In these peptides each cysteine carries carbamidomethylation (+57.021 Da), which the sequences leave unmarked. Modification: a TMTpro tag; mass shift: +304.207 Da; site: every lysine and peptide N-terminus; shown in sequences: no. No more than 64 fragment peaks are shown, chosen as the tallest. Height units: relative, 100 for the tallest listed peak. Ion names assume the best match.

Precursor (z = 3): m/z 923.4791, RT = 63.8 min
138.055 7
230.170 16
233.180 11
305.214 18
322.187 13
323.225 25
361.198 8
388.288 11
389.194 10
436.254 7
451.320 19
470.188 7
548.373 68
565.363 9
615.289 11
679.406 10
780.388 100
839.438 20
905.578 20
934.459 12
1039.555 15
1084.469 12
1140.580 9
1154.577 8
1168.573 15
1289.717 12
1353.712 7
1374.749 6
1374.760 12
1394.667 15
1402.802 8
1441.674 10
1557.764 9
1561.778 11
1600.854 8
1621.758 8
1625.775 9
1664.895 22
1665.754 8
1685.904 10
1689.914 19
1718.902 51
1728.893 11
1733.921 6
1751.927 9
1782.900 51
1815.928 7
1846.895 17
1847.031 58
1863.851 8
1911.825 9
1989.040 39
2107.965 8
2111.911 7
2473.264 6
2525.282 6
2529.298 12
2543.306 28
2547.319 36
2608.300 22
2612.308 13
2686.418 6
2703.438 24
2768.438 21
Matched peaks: y1 = 451.32; y2 = 548.37; y5 = 905.58; y10 = 1374.76; y12 = 1600.85; y16 = 1989.04; b4 = 780.39; b6 = 934.46; b8 = 1168.57; b10 = 1394.67; b15 = 1863.85; b17 = 2107.97; a8 = 1140.58; int(PGPH) = 389.19; int(PGEGE) = 470.19; int(PGPHPE) = 615.29; intact tag = 305.21
Proposed peptide: CLSDPGPHPEPGEGEPFIPK
Chance of being right: 0.90
Chemical formula: C112[13C]14H192N26[15N]4O37S
Share of listed intensity explained: 35%
Bond coverage: 8 of 19
Protein: Sodium/hydrogen exchanger 1 (Slc9a1, P26431)
Location: 799-818
Taxon: Rattus norvegicus
Precursor neutral mass: 2767.415 Da
Stretches of unproven order: C1-D4, P5-G6, P7-H8, P9-E10, P11-E15, P16-F17

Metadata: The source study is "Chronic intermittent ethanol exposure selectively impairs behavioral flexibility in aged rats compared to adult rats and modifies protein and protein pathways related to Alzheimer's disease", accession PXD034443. Source species: Rattus norvegicus. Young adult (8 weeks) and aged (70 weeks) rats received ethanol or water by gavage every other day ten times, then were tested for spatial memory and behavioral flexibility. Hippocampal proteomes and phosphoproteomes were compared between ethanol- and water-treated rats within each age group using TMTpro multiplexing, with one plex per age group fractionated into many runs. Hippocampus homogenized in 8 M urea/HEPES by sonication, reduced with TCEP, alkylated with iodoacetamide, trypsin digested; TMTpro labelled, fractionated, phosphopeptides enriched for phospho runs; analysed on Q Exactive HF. The sample: material: hippocampus; time: aged (70 weeks old at start); tmt mix: ethanol gavage and water gavage rats; fraction: 18. Digest: trypsin. Tandem mass spectra were obtained on Q Exactive HF.